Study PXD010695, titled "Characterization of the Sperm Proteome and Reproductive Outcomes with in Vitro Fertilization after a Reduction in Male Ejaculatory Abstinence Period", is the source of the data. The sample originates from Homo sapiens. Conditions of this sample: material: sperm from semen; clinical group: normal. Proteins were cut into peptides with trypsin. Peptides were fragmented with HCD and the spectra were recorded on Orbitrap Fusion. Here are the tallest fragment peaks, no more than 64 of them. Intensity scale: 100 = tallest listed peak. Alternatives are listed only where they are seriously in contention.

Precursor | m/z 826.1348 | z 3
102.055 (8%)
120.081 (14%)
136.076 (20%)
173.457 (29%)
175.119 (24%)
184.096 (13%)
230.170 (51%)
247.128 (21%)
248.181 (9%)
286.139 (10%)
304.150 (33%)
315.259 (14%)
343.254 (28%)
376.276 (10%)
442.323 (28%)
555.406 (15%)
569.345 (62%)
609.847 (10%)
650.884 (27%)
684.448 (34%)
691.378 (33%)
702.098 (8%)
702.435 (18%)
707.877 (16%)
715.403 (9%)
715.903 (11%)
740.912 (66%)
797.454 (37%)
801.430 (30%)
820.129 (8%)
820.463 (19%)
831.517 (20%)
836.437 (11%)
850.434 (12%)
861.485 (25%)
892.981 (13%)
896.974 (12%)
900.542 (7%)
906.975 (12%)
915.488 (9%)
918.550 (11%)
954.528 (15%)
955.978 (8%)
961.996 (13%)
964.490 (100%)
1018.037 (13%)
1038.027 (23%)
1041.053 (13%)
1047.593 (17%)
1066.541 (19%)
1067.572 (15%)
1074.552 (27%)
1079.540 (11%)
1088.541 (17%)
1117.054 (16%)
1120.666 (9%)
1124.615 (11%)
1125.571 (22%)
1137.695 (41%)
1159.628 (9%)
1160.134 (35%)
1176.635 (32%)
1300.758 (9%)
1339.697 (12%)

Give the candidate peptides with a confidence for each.
(tmt)-LVIEFSEEYPNK(tmt)PPTVR
Probability correct: 99%

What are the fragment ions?
569.345 = y5+; 230.170 = intact tag; 1137.695 = y8+; 684.448 = b4+; 1176.635 = b8+; 343.254 = b1+; 442.323 = b2+; 650.884 = y9++; 175.119 = y1+; 136.076 = immonium Y; 831.517 = b5+; 820.463 = precursor-NH3+++; 1047.593 = b7+; 1067.572 = y16++; 954.528 = b12++; 555.406 = b3+; 120.081 = immonium F; 315.259 = a1+; 1018.037 = y15++; 896.974 = y13++; 1339.697 = b9+; 918.550 = b6+; 715.903 = y10++ 13C; 715.403 = y10++; 1120.666 = y8-NH3+; 1300.758 = y9+; 820.129 = precursor-H2O+++; 102.055 = immonium E; 900.542 = b6-H2O+